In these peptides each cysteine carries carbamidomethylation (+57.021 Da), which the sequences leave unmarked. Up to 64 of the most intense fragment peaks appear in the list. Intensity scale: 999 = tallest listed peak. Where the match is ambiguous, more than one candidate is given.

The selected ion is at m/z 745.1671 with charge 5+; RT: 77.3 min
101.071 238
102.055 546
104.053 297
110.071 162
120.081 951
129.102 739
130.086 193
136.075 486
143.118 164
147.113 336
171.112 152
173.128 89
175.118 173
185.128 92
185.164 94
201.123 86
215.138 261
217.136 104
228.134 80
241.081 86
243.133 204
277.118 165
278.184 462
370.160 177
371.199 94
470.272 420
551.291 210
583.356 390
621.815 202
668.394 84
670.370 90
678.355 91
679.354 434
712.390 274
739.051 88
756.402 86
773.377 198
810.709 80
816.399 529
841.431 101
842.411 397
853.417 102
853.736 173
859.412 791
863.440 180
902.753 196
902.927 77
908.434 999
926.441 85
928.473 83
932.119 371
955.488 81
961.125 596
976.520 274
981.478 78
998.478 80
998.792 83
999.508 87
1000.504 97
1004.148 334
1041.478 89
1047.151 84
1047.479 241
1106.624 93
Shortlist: {"GGKQVLEESAFEEMERDFQGVLHELSGDKSLEK": "99%"}
Modifications: none; Elemental formula: C160H253N43O57S; Calculated mass: 3720.7941 Da; Precursor mass error: +1.3 ppm; Explained intensity: 71%; Protein match: Cilia- and flagella-associated protein 58 (CFAP58, Q5T655); Position in protein: 6-38; Organism: Homo sapiens; Neutral mass: 3720.799 Da
What each peak is:
101.071 238 imm(Q)
102.055 546 imm(E)
104.053 297 imm(M)
110.071 162 imm(H)
120.081 951 imm(F)
129.102 739 y(1)-H2O
130.086 193 y(1)-NH3
136.075 486 n/a
143.118 164 n/a
147.113 336 y(1)
171.112 152 n/a
173.128 89 int LS-CO
175.118 173 n/a
185.128 92 n/a
185.164 94 n/a
201.123 86 int LS
215.138 261 int LE-CO
217.136 104 n/a
228.134 80 int QV
241.081 86 n/a
243.133 204 int LE
277.118 165 int FE
278.184 462 n/a
370.160 177 n/a
371.199 94 b(4)
470.272 420 b(5)
551.291 210 n/a
583.356 390 b(6)
621.815 202 y(11)²⁺
668.394 84 n/a
670.370 90 n/a
678.355 91 y(12)²⁺
679.354 434 n/a
712.390 274 b(7)
739.051 88 n/a
756.402 86 y(14)²⁺
773.377 198 y(20)³⁺
810.709 80 n/a
816.399 529 y(21)³⁺
841.431 101 b(8)
842.411 397 n/a
853.417 102 n/a
853.736 173 n/a
859.412 791 y(22)³⁺
863.440 180 y(8)
902.753 196 n/a
902.927 77 n/a
908.434 999 y(23)³⁺
926.441 85 n/a
928.473 83 b(9)
932.119 371 y(24)³⁺
955.488 81 n/a
961.125 596 y(25)³⁺
976.520 274 y(9)
981.478 78 n/a
998.478 80 n/a
998.792 83 n/a
999.508 87 b(10)
1000.504 97 b(10) isotope
1004.148 334 y(26)³⁺
1041.478 89 n/a
1047.151 84 y(27)³⁺
1047.479 241 y(27)³⁺ isotope
1106.624 93 n/a

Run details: Source organism: Homo sapiens. Sample conditions: material: ejaculated spermatozoa. Digestion enzyme: trypsin. Ion dissociation was performed by HCD.